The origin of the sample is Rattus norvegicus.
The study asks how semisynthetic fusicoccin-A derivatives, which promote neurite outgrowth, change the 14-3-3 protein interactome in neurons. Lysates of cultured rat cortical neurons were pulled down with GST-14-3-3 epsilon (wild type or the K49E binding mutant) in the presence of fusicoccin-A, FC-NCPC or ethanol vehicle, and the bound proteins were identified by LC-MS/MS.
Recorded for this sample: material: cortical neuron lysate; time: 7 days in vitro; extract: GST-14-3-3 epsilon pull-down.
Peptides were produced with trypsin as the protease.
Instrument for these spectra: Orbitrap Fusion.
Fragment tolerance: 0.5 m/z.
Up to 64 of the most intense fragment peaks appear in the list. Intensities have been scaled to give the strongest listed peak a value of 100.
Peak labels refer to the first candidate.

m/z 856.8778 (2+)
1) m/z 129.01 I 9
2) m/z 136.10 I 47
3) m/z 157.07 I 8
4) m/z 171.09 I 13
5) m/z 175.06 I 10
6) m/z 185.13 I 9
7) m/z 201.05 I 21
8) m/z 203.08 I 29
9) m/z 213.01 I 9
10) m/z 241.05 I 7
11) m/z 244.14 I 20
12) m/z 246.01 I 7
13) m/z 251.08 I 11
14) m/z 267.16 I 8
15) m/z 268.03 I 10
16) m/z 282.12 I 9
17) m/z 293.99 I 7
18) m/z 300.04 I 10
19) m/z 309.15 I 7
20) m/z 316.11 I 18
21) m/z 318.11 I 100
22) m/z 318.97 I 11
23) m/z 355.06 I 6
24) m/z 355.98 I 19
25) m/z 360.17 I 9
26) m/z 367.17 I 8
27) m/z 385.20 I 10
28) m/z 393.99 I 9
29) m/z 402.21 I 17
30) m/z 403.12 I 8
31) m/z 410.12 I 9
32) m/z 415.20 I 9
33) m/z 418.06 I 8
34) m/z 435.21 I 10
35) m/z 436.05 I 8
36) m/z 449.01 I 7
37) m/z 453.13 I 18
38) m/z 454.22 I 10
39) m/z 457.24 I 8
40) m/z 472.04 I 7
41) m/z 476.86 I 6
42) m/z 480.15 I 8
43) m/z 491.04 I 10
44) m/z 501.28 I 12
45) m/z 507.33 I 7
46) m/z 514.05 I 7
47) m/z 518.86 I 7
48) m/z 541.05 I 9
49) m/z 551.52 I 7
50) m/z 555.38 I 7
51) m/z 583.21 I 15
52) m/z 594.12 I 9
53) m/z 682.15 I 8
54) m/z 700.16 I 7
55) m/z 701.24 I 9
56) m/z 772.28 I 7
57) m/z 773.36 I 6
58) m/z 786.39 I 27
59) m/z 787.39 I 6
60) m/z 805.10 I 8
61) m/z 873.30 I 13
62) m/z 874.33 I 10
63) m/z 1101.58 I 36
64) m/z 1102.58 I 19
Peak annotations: y2 +PK 244.14, y4 +SA 402.21, y5 +V 501.28, y8 +PTS 786.39, y8²⁺ 393.99, y9 +S 873.30, y11 +PM 1101.58, b2 +SD 203.08, b3 +D 318.11, y1-H2O 129.01, y4-NH3 385.20, b2-H2O 185.13, b3-H2O 300.04, b5-H2O 594.12, a2 175.06, a4 453.13, imm(Y) 136.10, y8 isotope 787.39, y11 isotope 1102.58
Possible identities:
1. SDDYMPMSPTSVSAPK, 99%
Modified residues: none
Theoretical neutral mass: 1711.7433 Da
Explained intensity: 50%
Bonds covered: 8 of 15
Measured neutral mass: 1711.741 Da
Stretches of unproven order: S1-D2, Y4-M5, P6-M7, P9-S11, S13-A14, P15-K16